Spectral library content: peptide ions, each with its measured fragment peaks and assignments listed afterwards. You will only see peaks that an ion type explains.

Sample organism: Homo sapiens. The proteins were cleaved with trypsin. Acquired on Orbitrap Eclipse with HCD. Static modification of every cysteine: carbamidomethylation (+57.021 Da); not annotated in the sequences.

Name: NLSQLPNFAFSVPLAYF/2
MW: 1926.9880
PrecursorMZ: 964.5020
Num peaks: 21
120.081 15 imm. F
136.076 100 imm. Y
166.086 8 y1
200.139 22 a2
228.133 35 b2
282.181 83 internal PLA
297.155 10 b3-H2O
329.148 34 y2
359.171 7 internal PNF
400.190 8 y3
425.212 8 b4-H2O
430.209 16 internal PNFA
443.227 15 b4
445.243 26 internal PLAY
556.311 32 b5
577.275 18 internal PNFAF
610.324 61 y5
914.482 9 b8
968.486 9 b9-NH3
985.524 14 b9
1201.609 10 b11-H2O
Posterior probability: 0.99

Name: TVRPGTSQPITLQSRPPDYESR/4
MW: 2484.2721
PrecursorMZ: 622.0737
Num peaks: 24
136.076 36 imm. Y
173.127 19 a2
175.119 12 y1
183.114 16 b2-H2O
183.149 17 internal PI-CO
187.143 12 internal IT-CO
201.123 18 b2
211.144 11 internal PI
215.138 21 internal IT
216.099 12 internal SQ
262.153 16 y2
357.222 18 b3
462.747 12 b9++
553.759 12 y9++
554.260 22 y4
617.790 18 y10++
674.330 19 y11++
699.381 23 b7
724.854 100 y12++
781.396 22 y13++
799.437 16 a8
827.433 55 b8
829.926 96 y14++
863.385 13 y7
Posterior probability: 0.99

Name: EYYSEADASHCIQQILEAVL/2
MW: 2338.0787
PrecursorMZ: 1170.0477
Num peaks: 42
136.075 36 imm. Y
143.118 9 internal AV-CO
171.112 10 internal AV
201.086 12 internal EA
214.154 11 internal IQ-CO
227.175 12 internal IL
231.169 10 y2
242.149 10 internal IQ
243.133 31 internal LE
257.124 25 internal QQ
265.118 22 a2
293.112 29 b2
300.155 8 internal EAV
314.171 33 internal LEA
356.217 10 internal ILE
370.208 9 internal IQQ
413.239 10 y4-H2O
438.165 10 b3-H2O
456.175 13 b3
525.194 11 b4-H2O
654.242 11 b5-H2O
768.809 12 b13-H2O++
777.812 51 b13++
832.834 23 b14-H2O++
833.332 29 b14-NH3++
841.839 100 b14++
858.310 9 b7
889.381 12 b15-H2O++
889.876 16 b15-NH3++
898.382 31 b15++
898.882 41 b15++ M+1
1135.443 9 b10-H2O
1153.438 9 b10
1313.476 19 b11
1408.549 16 b12-H2O
1426.559 50 b12
1536.599 11 b13-H2O
1554.616 49 b13
1664.669 9 b14-H2O
1665.667 11 b14-NH3
1682.684 36 b14
1795.771 21 b15
Posterior probability: 0.99

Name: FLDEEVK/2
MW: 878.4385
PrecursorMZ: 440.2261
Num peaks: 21
120.081 100 imm. F
129.102 15 y1-H2O
130.086 9 y1-NH3
147.113 16 y1
201.123 2 internal LD-CO
228.171 2 y2-H2O
229.118 2 internal LD
233.164 33 a2
245.077 10 internal DE
246.180 15 y2
261.159 4 b2
357.214 3 y3-H2O
358.157 2 internal LDE
374.119 20 internal DEE
375.225 4 y3
376.186 2 b3
473.188 3 internal DEEV
487.202 5 internal LDEE
504.265 7 y4
619.292 48 y5
732.375 25 y6
Posterior probability: 0.99